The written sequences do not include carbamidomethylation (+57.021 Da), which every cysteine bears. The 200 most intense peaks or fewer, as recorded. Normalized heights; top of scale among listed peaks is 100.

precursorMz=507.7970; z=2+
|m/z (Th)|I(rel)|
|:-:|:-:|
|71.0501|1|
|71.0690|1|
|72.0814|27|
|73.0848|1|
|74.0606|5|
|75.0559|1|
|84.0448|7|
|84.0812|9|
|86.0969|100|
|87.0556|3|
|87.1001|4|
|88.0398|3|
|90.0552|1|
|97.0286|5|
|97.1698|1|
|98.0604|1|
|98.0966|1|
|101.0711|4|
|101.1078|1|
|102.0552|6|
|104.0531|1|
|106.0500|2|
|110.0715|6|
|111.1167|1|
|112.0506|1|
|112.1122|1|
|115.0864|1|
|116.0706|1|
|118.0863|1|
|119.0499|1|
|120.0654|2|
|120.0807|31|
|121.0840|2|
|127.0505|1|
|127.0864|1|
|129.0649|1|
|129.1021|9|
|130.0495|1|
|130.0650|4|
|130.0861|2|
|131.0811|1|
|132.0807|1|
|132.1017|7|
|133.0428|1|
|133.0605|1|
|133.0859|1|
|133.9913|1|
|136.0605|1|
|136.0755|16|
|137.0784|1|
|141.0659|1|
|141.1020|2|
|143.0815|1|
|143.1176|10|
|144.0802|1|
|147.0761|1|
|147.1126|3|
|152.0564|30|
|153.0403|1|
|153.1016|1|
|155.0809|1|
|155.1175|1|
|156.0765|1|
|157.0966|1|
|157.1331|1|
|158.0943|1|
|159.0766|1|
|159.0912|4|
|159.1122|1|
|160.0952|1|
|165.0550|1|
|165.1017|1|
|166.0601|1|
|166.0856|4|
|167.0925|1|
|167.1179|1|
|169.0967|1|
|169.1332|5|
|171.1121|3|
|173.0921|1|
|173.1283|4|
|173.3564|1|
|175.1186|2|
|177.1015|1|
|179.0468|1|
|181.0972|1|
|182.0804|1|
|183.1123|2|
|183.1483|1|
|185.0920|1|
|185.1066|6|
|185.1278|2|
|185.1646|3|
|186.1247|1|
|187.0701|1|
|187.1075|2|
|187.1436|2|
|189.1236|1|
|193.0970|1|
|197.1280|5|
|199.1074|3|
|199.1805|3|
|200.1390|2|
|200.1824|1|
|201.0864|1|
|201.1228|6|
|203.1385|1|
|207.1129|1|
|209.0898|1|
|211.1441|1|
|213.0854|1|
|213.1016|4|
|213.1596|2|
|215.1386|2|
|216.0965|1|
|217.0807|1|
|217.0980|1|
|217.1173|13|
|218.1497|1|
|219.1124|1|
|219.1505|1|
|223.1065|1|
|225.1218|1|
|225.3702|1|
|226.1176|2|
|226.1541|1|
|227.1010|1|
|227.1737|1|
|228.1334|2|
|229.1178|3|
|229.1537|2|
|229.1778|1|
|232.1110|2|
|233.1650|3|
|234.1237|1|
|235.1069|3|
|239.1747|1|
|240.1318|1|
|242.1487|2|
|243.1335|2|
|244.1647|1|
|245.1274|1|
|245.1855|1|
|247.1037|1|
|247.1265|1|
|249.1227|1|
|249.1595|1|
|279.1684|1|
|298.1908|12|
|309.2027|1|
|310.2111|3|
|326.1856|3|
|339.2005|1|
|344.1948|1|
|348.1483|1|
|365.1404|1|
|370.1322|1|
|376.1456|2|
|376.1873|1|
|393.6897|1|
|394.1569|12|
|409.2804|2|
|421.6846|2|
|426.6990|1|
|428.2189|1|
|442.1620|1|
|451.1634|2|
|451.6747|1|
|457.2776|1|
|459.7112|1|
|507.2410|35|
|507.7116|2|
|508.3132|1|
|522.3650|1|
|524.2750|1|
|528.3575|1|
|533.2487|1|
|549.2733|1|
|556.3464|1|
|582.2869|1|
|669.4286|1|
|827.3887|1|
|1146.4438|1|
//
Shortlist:
* FPVLVIEPT [35%]
* anything else [65%]
Peak labels:
mz,ion
120.07,y1
217.12,y2
245.13,b2
344.19,b3
457.28,b4
556.35,b5
669.43,b6
102.06,y1-H2O
199.11,y2-H2O
326.19,b3-H2O
528.36,a5
169.13,internal PV-CO
185.16,internal VL-CO
197.13,internal PV
213.16,internal VL
215.14,internal IE-CO
225.12,internal IE-H2O
227.10,internal EP
243.13,internal IE
310.21,internal PVL
409.28,internal PVLV
522.37,internal PVLVI
72.08,imm V
74.06,imm T
84.04,imm E-H2O
86.10,imm L/I
120.08,imm F
73.08,imm V 13C
87.10,imm L/I 13C
121.08,imm F 13C

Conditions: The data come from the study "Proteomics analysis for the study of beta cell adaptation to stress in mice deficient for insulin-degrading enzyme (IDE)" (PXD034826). Origin (species): Mus musculus. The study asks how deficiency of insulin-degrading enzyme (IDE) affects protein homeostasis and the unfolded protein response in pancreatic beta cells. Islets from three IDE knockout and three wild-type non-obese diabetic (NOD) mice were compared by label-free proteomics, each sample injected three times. Recorded for this sample: strain: NOD; material: pancreatic islets. Cleaved with trypsin. Acquisition instrument: timsTOF. Fragment m/z values are singly charged equivalents where a charge could be assigned, and as recorded otherwise.